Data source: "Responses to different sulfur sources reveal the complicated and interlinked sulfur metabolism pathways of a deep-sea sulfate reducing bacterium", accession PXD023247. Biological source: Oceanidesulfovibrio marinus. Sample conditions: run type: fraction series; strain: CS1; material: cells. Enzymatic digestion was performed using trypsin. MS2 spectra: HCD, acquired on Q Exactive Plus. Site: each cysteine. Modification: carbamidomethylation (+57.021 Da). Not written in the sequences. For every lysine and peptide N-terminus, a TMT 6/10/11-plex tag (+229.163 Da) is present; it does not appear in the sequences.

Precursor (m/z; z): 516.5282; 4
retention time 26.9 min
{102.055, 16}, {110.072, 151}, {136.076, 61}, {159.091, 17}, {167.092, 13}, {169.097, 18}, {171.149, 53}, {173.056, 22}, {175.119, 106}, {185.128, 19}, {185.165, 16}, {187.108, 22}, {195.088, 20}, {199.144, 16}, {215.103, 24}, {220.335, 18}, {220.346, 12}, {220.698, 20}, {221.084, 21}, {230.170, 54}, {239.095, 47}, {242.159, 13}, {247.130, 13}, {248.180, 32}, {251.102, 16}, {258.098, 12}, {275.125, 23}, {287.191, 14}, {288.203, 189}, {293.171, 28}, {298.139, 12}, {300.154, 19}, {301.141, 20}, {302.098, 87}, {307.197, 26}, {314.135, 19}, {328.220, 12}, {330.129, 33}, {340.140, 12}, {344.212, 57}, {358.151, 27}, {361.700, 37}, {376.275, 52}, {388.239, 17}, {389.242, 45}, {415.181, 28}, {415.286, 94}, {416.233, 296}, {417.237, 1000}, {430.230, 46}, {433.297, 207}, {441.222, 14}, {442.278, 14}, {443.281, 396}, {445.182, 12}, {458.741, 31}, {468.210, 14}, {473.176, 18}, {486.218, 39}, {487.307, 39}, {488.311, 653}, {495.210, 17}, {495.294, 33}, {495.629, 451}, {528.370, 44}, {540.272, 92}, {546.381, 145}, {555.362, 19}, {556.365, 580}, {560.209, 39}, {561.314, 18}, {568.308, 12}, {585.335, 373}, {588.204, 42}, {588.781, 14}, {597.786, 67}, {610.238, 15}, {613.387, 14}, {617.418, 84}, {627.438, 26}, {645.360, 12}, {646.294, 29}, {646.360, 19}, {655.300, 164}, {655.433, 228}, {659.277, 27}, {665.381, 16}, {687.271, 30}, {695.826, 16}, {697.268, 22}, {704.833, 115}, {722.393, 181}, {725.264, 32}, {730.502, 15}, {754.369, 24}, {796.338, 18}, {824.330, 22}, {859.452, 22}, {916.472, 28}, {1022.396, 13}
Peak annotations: {"175.119": "y(1) +R", "288.203": "y(2) +I", "585.335": "y(5) +PAE", "293.171": "y(5)++", "722.393": "y(6) +H", "361.700": "y(6)++", "859.452": "y(7) +H", "430.230": "y(7)++", "916.472": "y(8) +G", "458.741": "y(8)++", "540.272": "y(9)++ +Y", "597.786": "y(10)++ +D", "655.300": "y(11)++ +D", "704.833": "y(12)++ +V", "754.369": "y(13)++ +V", "287.191": "b(1) +G", "344.212": "b(2) +G", "443.281": "b(3) +V", "556.365": "b(4) +L", "655.433": "b(5) +V", "568.308": "y(5)-NH3", "588.781": "y(10)-H2O++", "646.294": "y(11)-H2O++", "695.826": "y(12)-H2O++", "415.286": "a(3)", "528.370": "a(4)", "627.438": "a(5)", "167.092": "GH-CO internal", "169.097": "PA internal", "171.149": "VV-CO internal", "187.108": "VD-CO internal", "195.088": "GH internal", "199.144": "VV internal", "215.103": "VD internal", "247.130": "HH-CO internal", "275.125": "HH internal", "298.139": "PAE internal", "330.129": "VDD internal", "358.151": "YGH internal", "473.176": "DYGH internal", "495.210": "YGHH internal", "102.055": "imm E", "110.072": "imm H", "136.076": "imm Y", "230.170": "intact tag"}
Call: GGVLVVDDYGHHPAEIR (secure, 99%)
Modifications: only the fixed ones
Molecular formula: C89[13C]4H144N25[15N]O27
Calculated monoisotopic mass: 2062.0799 Da
Explained intensity: 48%
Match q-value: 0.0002
Protein's organism: Oceanidesulfovibrio marinus
Neutral mass: 2062.084 Da